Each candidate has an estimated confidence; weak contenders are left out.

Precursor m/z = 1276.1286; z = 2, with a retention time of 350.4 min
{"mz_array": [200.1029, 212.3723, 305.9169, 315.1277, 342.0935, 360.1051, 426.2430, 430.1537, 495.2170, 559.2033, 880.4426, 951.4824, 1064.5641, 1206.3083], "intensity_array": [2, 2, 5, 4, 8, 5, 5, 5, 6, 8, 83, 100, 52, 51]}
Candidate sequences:
1. AQDDEVGDGTTSVVLLAGEFLESAK 0.90
Chemical formula: C109H175N27O43 | Bonds covered: 7 of 24 | Species: Toxoplasma gondii | Stretches of unproven order: A1-Q2, V6-L15, G18-K25
Peaks accounted for: [(200.1029, "b2"), (315.1277, "b3"), (342.0935, "DDE-H2O internal"), (360.1051, "DDE internal"), (430.1537, "b4"), (559.2033, "b5"), (880.4426, "y8"), (951.4824, "y9"), (1064.5641, "y10")]

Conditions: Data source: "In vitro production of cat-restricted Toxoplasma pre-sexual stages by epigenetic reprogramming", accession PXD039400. Species listed for the study: Homo sapiens and Toxoplasma gondii RH. The sample: strain: RH AP2XII-1 mAID / AP2XI-2 mAID; material: infected human foreskin fibroblast cells; genotype: AP2XII-1 and AP2XI-2 conditional double knockdown (auxin-inducible degron); treatment: indole-3-acetic acid (AP2 depletion); time: 48 h; medium: DMEM with 10% fetal bovine serum. Protein cleavage by trypsin. The peptides were measured on Q Exactive HF.